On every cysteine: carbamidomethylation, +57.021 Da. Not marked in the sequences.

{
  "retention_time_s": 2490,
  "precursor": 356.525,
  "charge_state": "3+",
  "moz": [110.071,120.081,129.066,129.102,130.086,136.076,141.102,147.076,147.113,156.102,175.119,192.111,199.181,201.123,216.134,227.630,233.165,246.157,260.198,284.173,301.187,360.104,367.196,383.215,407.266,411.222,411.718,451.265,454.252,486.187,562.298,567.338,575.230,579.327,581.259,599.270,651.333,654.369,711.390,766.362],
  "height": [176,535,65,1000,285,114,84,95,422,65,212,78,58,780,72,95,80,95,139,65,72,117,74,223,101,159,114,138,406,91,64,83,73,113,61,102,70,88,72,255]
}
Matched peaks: y_1+ 175.12; y_2+ 246.16; y_3+ 383.22; y_3++ 192.11; y_4+ 454.25; y_4++ 227.63; y_5+ 567.34; y_5++ 284.17; y_6+ 654.37; y_7+ 711.39; y_8-H2O++ 411.22; y_8-NH3++ 411.72; a_2+ 201.12; immonium H 110.07
Hits: {"DIQGSIAHAR": "99%"}
Mods: none
Elemental formula: C44H74N16O15
Calculated mass: 1066.5520 Da
Matched intensity: 38%
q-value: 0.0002
Cleavage: one end was not made by the enzyme

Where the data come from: The digesting enzyme was trypsin. Spectra from Orbitrap Exploris 480, fragmentation method HCD.